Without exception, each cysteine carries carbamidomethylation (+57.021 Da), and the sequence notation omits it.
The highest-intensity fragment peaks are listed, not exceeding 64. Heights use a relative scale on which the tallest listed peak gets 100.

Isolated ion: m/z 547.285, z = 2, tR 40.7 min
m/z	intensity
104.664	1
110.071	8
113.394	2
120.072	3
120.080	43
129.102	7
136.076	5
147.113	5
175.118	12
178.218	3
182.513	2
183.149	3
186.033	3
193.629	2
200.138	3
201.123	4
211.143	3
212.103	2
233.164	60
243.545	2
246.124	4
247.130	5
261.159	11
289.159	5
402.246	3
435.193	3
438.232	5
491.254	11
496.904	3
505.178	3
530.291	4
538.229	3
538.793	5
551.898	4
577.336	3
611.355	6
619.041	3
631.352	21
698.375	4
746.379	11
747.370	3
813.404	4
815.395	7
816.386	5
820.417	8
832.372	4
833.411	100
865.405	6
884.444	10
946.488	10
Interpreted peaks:
  175.12 y1
  289.16 y2
  402.25 y3
  631.35 y5
  746.38 y6
  833.41 y7
  946.49 y8
  261.16 b2
  815.40 y7-H2O
  816.39 y7-NH3
  233.16 a2
  201.12 internal LS
  120.08 immonium F
Best hit: FLSDTQLNR [99%]
Calculated mass: 1092.5564 Da
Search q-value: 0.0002
Protein: GATOR2 complex protein MIOS (MIOS, Q9NXC5)
Position in protein: 623-631
Order not fixed by the main ion series: T5-Q6

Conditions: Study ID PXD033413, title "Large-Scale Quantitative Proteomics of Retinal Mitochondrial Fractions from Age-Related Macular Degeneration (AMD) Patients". organism=Homo sapiens. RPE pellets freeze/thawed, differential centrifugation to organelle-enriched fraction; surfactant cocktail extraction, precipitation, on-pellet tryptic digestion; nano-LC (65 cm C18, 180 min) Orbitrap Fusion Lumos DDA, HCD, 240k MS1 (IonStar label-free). Conditions of this sample: material: retinal pigment epithelium, organelle-enriched fraction; clinical group: early AMD (Minnesota Grading System stage 2). Digested with trypsin. Note that the instrument was Orbitrap Fusion Lumos.